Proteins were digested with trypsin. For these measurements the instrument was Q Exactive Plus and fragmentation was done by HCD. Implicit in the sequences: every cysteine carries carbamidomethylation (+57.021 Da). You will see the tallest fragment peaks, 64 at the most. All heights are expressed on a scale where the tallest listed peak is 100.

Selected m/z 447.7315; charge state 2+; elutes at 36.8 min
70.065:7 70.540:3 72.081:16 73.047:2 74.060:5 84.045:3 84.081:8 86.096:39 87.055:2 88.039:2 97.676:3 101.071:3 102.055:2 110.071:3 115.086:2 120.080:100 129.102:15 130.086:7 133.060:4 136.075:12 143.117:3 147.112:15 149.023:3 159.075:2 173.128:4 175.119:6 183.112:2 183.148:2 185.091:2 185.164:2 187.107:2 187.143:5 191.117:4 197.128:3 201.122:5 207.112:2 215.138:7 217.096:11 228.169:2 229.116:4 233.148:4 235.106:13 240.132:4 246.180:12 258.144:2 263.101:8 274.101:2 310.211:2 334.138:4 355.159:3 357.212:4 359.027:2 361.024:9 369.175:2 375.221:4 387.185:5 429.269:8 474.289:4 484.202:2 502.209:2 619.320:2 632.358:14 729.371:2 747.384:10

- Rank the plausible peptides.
  FN(+0.98)GTVEVK (firm)

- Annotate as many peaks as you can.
  * 72.08 = V immonium
* 74.06 = T immonium
* 84.05 = E-H2O immonium
* 84.08 = K-NH3 immonium
* 102.06 = E immonium
* 120.08 = F immonium
* 129.10 = y1-H2O+
* 130.09 = y1-NH3+
* 147.11 = y1+
* 159.08 = int(GT)
* 173.13 = int(TV-CO)
* 183.11 = int(TV-H2O)
* 201.12 = int(TV)
* 228.17 = y2-H2O+
* 229.12 = int(VE)
* 235.11 = a2+
* 240.13 = int(GTV-H2O)
* 246.18 = y2+
* 258.14 = int(GTV)
* 263.10 = b2+
* 274.10 = int(N(+0.98)GT)
* 357.21 = y3-H2O+
* 375.22 = y3+
* 387.19 = int(GTVE)
* 474.29 = y4+
* 632.36 = y6+
* 729.37 = y7-H2O+
* 747.38 = y7+

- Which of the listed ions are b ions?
  b2.

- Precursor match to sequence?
  Calculated m/z: 447.7320; error: -1.1 ppm.

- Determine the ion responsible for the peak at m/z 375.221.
  The peak at m/z 375.221 is y3+: the last 3 residues (EVK), charge 1+.